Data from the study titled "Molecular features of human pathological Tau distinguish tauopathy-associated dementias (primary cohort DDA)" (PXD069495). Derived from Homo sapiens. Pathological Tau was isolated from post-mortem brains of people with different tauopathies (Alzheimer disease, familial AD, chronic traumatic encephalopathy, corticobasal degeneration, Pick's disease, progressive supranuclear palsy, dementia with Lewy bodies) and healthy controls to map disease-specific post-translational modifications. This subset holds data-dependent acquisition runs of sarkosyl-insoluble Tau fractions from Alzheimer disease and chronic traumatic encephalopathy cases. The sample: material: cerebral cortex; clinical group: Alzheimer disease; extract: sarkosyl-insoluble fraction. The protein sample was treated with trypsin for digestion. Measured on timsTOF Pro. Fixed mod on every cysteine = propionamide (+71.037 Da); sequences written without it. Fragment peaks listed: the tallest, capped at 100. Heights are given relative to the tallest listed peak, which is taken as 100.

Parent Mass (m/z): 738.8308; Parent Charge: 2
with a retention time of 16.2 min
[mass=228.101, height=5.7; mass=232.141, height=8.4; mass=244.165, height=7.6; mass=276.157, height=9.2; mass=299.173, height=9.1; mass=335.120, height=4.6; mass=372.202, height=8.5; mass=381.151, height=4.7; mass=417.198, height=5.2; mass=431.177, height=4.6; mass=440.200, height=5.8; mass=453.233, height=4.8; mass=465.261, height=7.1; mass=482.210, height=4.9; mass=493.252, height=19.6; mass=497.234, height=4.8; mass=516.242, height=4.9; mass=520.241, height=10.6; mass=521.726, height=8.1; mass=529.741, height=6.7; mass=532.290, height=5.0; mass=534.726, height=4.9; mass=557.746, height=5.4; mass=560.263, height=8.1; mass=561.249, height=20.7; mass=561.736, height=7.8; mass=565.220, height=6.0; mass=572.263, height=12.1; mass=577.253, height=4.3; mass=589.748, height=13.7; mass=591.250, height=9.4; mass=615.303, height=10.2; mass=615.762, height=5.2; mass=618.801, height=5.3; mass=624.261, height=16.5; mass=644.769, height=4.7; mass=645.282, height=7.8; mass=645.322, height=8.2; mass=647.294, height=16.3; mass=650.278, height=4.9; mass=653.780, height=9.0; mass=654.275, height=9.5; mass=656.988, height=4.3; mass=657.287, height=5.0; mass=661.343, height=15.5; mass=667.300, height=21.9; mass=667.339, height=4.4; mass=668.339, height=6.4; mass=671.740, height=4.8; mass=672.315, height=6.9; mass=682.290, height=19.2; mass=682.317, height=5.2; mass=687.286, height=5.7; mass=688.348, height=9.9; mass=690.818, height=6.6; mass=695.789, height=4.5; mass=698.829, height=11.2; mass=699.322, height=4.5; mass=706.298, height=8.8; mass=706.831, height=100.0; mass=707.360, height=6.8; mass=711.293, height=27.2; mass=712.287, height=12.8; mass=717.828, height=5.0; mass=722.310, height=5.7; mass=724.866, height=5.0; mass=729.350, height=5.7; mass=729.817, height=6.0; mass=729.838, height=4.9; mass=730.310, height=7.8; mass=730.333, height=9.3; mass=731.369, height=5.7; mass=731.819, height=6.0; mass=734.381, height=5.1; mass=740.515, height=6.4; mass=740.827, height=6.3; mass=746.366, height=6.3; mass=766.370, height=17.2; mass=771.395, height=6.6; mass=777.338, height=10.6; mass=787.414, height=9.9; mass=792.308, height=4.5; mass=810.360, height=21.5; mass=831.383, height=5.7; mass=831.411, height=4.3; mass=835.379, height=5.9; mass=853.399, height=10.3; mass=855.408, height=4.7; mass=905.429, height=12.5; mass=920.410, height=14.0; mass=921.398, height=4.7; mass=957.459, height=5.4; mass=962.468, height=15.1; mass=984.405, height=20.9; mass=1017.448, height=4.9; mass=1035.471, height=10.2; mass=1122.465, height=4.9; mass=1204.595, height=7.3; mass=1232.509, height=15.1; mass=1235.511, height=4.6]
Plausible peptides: {"IGQGHCVSGMGM[+15.9949]GR": "50%", "IGQGHCVSGM[+15.9949]GMGR": "50%"}
Taxon: Homo sapiens
Identified fragments under the best match:
- 232.141: y2
- 299.173: b3
- 372.202: y4-CH4SO
- 465.261: a5
- 493.252: b5
- 557.746: y11-CH4SO++
- 560.263: y6-CH4SO
- 589.748: y11++
- 624.261: y6
- 644.769: y12-H2O++
- 647.294: y7-CH4SO
- 650.278: b6-NH3
- 653.780: y12++
- 667.300: b6
- 682.290: y13++
- 706.831: precursor-CH4SO++
- 711.293: y7
- 730.310: precursor-NH3++
- 746.366: y8-CH4SO
- 766.370: b7
- 810.360: y8
- 853.399: b8
- 920.410: y9-CH4SO
- 984.405: y9
Another precursor seems to contribute: LEEAEKAADESER (2+, m/z 738.85): y4 520.241, y6 706.298, b7 771.395, y7 777.338, y8 905.429, b9 957.459